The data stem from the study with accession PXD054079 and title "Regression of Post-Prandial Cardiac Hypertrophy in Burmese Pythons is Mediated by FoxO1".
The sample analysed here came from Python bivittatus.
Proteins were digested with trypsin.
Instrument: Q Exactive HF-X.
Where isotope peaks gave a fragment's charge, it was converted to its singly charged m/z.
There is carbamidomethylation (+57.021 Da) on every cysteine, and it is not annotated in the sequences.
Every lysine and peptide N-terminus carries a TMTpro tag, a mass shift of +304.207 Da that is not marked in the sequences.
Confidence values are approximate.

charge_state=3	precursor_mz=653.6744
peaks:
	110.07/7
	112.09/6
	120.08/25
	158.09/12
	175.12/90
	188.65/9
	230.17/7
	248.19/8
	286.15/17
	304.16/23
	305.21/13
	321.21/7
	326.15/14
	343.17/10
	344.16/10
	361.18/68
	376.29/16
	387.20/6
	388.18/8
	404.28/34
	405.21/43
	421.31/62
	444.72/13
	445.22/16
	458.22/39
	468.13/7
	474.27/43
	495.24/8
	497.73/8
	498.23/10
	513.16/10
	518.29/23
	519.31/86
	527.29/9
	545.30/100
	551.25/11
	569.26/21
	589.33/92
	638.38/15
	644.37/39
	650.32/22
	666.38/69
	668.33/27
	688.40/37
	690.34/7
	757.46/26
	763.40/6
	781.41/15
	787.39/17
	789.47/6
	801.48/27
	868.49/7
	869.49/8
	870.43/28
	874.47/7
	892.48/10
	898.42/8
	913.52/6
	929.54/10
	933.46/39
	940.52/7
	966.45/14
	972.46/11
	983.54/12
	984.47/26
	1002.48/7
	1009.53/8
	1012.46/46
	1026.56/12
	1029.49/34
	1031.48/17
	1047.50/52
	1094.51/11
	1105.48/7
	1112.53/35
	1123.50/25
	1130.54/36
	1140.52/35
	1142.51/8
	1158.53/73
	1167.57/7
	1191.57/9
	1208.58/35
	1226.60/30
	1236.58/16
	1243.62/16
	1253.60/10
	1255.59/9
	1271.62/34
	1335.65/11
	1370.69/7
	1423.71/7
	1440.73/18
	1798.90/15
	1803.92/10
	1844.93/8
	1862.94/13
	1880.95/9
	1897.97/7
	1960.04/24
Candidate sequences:
- VDFPENQLVALTER plus an aluminium ion in place of three protons (+23.958 Da), site not determined 90%
Protein: Malate dehydrogenase (MDH2, A0A9F2WB68) | Organism: Python bivittatus
Ions assigned: 589.33 (y5), 175.12 (y1), 519.31 (b2), 1158.53 (b7), 666.38 (b3), 1012.46 (b6-H2O), 405.21 (y3), 688.40 (y6), 1130.54 (a7), 1140.52 (b7-H2O), 1271.62 (b8), 404.28 (b1), 801.48 (y7), 120.08 (immonium F), 304.16 (y2), 518.29 (y4), 286.15 (y2-H2O), 376.29 (a1), 1243.62 (a8), 638.38 (a3), 305.21 (cleaved tag), 158.09 (y1-NH3), 1026.56 (y9-NH3), 1253.60 (b8-H2O), 929.54 (y8), 513.16 (internal DFPE[Cation:Al]), 898.42 (b5-H2O), 388.18 (y3-NH3), 1370.69 (b9), 1423.71 (b10-H2O), 387.20 (y3-H2O), 112.09 (immonium R-NH3)